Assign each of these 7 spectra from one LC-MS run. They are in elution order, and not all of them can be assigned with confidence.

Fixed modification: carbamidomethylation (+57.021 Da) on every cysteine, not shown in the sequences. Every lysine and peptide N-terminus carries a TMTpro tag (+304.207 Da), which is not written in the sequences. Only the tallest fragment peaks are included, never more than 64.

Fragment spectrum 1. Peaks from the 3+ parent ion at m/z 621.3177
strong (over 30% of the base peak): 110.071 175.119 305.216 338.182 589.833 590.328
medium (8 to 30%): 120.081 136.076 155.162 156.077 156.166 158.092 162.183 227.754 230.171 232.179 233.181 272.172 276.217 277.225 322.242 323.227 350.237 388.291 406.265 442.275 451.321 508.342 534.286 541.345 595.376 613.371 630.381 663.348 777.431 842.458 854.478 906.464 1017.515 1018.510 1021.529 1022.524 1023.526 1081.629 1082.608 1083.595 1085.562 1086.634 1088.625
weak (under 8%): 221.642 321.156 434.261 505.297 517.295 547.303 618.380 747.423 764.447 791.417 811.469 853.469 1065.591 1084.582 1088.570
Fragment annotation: none made
Best match: no confident match
Observed mass: 1860.931 Da

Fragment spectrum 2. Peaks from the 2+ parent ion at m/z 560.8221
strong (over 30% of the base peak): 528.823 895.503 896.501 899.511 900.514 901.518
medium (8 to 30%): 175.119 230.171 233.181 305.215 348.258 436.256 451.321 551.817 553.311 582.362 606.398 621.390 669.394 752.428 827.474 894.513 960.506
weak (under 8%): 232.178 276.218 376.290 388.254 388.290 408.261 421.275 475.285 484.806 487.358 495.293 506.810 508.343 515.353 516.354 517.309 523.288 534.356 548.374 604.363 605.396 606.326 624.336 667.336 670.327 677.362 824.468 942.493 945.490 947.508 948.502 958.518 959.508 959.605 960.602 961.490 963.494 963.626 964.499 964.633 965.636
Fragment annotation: none made
Best match: no reliable match
Observed mass: 1119.630 Da

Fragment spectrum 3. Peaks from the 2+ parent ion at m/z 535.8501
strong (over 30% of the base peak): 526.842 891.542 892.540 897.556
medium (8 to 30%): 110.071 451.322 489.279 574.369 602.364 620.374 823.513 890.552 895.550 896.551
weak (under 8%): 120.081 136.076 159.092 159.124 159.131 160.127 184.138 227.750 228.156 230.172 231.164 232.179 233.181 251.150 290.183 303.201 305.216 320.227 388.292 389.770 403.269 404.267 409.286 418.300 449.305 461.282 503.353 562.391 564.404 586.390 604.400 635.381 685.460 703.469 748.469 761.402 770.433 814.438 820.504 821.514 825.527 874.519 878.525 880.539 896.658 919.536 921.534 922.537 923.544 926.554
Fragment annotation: none made
Best match: no reliable match
Observed mass: 1069.686 Da

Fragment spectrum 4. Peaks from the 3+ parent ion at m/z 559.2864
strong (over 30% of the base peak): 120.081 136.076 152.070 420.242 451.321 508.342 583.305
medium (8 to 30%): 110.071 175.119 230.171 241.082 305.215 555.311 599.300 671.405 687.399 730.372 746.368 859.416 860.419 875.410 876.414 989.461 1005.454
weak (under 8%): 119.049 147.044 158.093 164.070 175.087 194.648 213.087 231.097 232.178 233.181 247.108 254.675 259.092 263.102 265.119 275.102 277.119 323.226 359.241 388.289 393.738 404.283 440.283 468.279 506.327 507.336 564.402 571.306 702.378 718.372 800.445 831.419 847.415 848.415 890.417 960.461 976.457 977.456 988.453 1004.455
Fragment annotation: none made
Best match: unknown
Observed mass: 1674.837 Da

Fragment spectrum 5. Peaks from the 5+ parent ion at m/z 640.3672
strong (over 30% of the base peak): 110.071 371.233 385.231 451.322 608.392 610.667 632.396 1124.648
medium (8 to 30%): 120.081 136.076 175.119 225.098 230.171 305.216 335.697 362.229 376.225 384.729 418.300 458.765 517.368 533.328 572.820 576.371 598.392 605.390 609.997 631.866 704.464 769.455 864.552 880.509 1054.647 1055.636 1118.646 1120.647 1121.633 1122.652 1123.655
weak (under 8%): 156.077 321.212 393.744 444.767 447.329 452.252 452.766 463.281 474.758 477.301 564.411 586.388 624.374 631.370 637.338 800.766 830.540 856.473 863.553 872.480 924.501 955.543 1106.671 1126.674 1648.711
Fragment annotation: none made
Best match: no reliable match
Observed mass: 3196.800 Da

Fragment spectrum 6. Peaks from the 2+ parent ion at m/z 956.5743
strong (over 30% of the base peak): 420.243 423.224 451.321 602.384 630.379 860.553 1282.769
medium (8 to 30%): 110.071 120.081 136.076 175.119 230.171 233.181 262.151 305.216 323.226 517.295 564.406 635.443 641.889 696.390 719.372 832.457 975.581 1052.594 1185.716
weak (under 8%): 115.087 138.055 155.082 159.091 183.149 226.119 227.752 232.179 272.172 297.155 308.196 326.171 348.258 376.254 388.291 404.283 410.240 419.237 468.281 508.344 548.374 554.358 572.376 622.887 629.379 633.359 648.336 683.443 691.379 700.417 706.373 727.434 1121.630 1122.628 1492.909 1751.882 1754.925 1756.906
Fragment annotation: none made
Best match: no peptide assigned
Observed mass: 1911.134 Da

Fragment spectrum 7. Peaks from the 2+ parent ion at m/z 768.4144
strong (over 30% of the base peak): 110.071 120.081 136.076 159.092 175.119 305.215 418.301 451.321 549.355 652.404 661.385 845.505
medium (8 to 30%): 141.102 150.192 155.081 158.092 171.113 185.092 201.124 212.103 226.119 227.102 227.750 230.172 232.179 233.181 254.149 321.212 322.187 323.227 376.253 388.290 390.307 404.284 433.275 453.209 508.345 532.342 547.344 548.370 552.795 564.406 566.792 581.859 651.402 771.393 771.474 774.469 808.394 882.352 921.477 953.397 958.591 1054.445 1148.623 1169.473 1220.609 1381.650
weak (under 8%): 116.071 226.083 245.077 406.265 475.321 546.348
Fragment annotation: none made
Best match: none found
Observed mass: 1534.814 Da

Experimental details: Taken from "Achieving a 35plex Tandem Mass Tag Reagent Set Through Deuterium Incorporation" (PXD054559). Source species: Homo sapiens. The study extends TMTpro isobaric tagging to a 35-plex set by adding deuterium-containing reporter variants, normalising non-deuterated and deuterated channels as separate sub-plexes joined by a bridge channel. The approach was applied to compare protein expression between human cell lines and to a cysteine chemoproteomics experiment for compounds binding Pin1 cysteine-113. Sample details: material: cells. The proteins underwent trypsin digestion. Fragmentation technique: HCD.